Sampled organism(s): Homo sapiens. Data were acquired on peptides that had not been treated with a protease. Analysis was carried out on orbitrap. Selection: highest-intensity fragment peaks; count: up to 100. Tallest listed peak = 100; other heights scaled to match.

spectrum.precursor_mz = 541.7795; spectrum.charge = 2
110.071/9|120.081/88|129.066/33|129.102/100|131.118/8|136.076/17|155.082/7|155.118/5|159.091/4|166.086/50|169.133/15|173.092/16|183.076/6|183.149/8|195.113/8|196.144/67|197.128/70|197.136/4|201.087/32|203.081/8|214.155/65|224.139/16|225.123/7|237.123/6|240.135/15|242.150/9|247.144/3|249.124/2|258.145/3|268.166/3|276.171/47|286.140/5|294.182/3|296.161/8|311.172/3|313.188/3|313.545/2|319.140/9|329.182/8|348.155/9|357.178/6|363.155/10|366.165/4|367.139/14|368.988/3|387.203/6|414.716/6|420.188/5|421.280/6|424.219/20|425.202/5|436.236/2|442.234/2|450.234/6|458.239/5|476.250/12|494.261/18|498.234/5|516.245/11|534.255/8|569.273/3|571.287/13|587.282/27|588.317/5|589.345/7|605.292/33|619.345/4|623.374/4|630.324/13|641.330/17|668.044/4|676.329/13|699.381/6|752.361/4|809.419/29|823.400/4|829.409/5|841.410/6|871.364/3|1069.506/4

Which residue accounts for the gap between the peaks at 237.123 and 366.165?
Observed difference: 129.042. Matching residue: glutamate (E). Residue mass: 129.043.

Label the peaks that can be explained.
166.086 -> y1+, 237.123 -> y2+, 366.165 -> y3+, 494.261 -> y4+, 641.330 -> y5+, 841.410 -> y7+, 242.150 -> b2+, 313.188 -> b3+, 442.234 -> b4+, 348.155 -> y3-H2O+, 476.250 -> y4-H2O+, 752.361 -> y6-H2O+, 823.400 -> y7-H2O+, 224.139 -> b2-H2O+, 225.123 -> b2-NH3+, 296.161 -> b3-NH3+, 424.219 -> b4-H2O+, 425.202 -> b4-NH3+, 571.287 -> b5-H2O+, 699.381 -> b6-H2O+, 829.409 -> b7-NH3+, 414.716 -> b7-H2O++, 450.234 -> b8-H2O++, 214.155 -> a2+, 311.172 -> int KEA-H2O, 329.182 -> int KEA, 534.255 -> int EFKE, 120.081 -> Imm-F

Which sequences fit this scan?
QIAEFKEAF, firm, 99%

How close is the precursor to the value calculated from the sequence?
With a calculated m/z of 541.7795, the error comes to 0.0 ppm.

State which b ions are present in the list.
b2, b3 and b4.

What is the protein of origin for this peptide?
Calmodulin-1 (CALM1, P0DP23), residues 9 to 17.